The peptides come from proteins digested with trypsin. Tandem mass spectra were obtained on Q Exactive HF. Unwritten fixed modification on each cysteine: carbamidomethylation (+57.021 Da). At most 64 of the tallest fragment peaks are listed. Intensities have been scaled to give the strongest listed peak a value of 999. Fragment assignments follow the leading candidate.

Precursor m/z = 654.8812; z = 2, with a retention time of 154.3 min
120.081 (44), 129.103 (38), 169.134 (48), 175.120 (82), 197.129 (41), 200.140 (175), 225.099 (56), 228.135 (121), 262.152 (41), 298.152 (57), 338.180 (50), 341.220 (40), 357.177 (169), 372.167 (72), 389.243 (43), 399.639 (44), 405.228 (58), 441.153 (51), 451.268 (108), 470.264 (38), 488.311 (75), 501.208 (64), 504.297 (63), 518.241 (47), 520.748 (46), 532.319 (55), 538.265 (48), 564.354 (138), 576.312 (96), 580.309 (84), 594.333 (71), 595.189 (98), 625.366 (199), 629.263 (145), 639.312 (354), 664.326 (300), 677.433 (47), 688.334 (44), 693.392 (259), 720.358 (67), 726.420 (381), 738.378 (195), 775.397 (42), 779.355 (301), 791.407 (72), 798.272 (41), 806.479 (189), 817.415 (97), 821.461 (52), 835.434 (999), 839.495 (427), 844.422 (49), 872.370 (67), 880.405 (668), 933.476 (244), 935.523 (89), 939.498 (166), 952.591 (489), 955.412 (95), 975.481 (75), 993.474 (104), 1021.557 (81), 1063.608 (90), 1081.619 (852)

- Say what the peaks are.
  129.103 = y1-H2O+; 200.140 = a2+; 228.135 = b2+; 357.177 = b3+; 389.243 = y3+; 451.268 = int(ITHV); 470.264 = b4+; 488.311 = y4+; 532.319 = y9-H2O++; 625.366 = y5+; 726.420 = y6+; 821.461 = b7+; 839.495 = y7+; 952.591 = y8+; 1063.608 = y9-H2O+; 1081.619 = y9+

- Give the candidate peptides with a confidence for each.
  {"NLELITHVLEK": "very strong, 99%"}

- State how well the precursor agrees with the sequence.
  Calculated m/z 654.8797 implies an error of +2.2 ppm.